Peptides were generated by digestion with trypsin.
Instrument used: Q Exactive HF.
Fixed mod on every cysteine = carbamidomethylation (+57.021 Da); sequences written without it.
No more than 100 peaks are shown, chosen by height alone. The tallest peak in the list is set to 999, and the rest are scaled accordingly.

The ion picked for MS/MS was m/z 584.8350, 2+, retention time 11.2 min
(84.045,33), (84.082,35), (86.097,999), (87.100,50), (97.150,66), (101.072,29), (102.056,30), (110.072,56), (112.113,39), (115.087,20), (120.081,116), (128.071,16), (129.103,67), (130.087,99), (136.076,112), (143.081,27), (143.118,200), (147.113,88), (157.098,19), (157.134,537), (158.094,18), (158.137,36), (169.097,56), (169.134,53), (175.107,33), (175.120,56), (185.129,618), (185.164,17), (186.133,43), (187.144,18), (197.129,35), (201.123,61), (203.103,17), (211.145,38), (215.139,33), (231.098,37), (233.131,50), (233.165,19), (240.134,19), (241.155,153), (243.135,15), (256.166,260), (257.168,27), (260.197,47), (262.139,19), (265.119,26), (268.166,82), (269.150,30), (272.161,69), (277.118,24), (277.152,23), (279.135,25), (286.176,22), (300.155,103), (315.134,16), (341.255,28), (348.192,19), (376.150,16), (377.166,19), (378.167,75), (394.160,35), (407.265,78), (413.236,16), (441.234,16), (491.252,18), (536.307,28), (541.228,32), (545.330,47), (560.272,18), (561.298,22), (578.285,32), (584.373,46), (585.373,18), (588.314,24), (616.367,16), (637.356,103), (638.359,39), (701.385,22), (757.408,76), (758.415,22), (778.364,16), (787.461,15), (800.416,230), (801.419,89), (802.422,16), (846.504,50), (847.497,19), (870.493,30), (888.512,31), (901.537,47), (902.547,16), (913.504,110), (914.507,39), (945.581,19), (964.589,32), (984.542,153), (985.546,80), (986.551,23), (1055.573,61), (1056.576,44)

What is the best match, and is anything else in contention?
{"LAALYTEFIK": "very high"}

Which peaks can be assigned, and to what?
86.097 imm. L/I | 185.129 b2 | 157.134 a2 | 256.166 b3 | 800.416 y6 | 984.542 y8 | 120.081 imm. F | 136.076 imm. Y | 913.504 y7 | 637.356 y5 | 130.087 y1-NH3 | 801.419 y6 M+1 | 147.113 y1 | 985.546 y8 M+1 | 407.265 y3 | 378.167 internal TEF | 129.103 y1-H2O | 1055.573 y9 | 87.100 imm. L/I M+1 | 260.197 y2 | 1056.576 y9 M+1 | 186.133 b2 M+1 | 914.507 y7 M+1 | 638.359 y5 M+1 | 231.098 internal TE | 158.137 a2 M+1 | 84.082 imm. K-NH3 | 394.160 internal YTE | 84.045 imm. E-H2O | 541.228 internal YTEF | 102.056 imm. E | 536.307 y4 | 143.081 internal AA | 257.168 b3 M+1 | 265.119 internal YT | 277.118 internal EF | 986.551 y8 M+2 | 277.152 internal LY | 115.087 internal AA-CO | 348.192 internal ALY | 491.252 internal TEFI | 203.103 internal TE-CO | 802.422 y6 M+2 | 376.150 internal YTE-H2O

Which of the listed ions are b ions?
b2 and b3.

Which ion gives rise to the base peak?
m/z 86.097 is identified as imm. L/I, representing the immonium ion of leucine or isoleucine.

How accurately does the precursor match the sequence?
The error is +1.3 ppm relative to the theoretical m/z of 584.8343.

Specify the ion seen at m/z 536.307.
The peak at m/z 536.307 belongs to y4, i.e. the last 4 residues (EFIK), charge 1+.